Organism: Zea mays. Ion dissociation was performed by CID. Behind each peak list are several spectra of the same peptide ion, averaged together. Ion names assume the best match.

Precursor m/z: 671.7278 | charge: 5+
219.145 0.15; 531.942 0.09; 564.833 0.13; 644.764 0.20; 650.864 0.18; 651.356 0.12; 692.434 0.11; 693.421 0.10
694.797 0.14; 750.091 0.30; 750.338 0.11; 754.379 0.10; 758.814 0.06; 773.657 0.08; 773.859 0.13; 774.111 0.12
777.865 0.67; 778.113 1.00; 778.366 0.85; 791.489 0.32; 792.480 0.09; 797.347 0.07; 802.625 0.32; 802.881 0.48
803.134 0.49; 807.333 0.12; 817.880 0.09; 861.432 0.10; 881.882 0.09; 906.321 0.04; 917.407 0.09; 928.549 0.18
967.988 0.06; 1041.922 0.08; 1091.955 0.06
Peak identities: 219.145 a2, 564.833 y10²⁺, 650.864 y12²⁺, 651.356 y12²⁺ M+1, 692.434 y6, 758.814 b12-H2O²⁺, 791.489 y7, 792.480 y7 M+1, 861.432 y15²⁺, 881.882 b14²⁺, 917.407 b23³⁺, 928.549 y8, 967.988 y17²⁺
Rank 1: FVIDREEC[Carbamidomethyl]FSHNVEYEGDTVHVSFVVIK (confidence 90%)
Modifications: carbamidomethylation on C8 | Formula: C151H224N38O47S | Calculated monoisotopic mass: 3353.6027 Da | Backbone bonds with an ion: 9 of 27 | Order taken from the database: F1-H11, N12-V13, Y15-E16, G17-D18, T19-V20, F24-K28